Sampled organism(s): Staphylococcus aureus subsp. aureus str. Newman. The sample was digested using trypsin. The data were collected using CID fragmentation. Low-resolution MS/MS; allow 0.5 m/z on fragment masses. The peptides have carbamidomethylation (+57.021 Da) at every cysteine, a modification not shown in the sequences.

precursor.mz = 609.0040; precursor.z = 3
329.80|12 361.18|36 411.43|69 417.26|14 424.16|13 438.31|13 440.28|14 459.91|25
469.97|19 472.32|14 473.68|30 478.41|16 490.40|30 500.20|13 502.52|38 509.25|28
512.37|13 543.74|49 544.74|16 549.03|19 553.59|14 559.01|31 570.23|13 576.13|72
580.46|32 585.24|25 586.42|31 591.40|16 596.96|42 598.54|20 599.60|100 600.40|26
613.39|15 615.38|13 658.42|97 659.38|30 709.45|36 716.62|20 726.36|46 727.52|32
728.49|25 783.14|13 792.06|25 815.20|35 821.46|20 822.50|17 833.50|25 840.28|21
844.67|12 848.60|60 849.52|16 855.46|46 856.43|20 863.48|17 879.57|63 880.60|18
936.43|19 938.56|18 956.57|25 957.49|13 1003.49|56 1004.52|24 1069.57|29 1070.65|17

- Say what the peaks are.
  576.13 y15+++
879.57 y8
1003.49 b9
543.74 y14+++
502.52 b9++
709.45 y6
815.20 y14++
580.46 y5
559.01 b10++
473.68 b8++
490.40 b4
509.25 y4
833.50 b7
1004.52 b9 isotope
840.28 b15++
880.60 y8 isotope
863.48 y15++
472.32 b4-H2O
417.26 b7++
553.59 y10++
438.31 y3

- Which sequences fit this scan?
  VPHRDDLIGLEAAYKK [99%]

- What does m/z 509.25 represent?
  m/z 509.25 is y4: the last 4 residues (AYKK), charge 1+.